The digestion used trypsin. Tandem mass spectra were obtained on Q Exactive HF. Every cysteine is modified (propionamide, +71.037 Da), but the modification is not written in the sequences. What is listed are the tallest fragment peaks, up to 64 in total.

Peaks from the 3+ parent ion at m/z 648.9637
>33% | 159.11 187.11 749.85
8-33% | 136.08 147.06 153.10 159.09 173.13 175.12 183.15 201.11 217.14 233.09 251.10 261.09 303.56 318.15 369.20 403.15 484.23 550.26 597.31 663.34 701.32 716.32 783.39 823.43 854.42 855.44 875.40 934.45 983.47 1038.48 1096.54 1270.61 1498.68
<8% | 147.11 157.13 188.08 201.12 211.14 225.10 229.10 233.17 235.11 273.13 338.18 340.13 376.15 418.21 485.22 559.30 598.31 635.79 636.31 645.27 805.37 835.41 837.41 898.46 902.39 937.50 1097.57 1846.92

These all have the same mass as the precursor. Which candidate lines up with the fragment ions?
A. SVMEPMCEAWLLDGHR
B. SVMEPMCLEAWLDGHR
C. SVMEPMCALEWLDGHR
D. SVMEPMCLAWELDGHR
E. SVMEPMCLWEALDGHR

It's B: SVMEPMCLEAWLDGHR.

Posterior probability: 99%
Interpreted peaks: {"imm(W)": 159.09, "a2": 159.11, "y1": 175.12, "b2": 187.11, "internal PM-CO": 201.11, "internal PM": 229.10, "internal ME-CO": 233.09, "internal ME": 261.09, "b3": 318.15, "y3": 369.20, "internal PMC": 403.15, "y4": 484.23, "y5": 597.31, "internal PMCLE": 645.27, "y11²⁺": 701.32, "y12²⁺": 749.85, "y6": 783.39, "y13-H2O²⁺": 805.37, "y7-NH3": 837.41, "y7": 854.42, "y8": 983.47, "y9": 1096.54, "y10": 1270.61, "y12": 1498.68}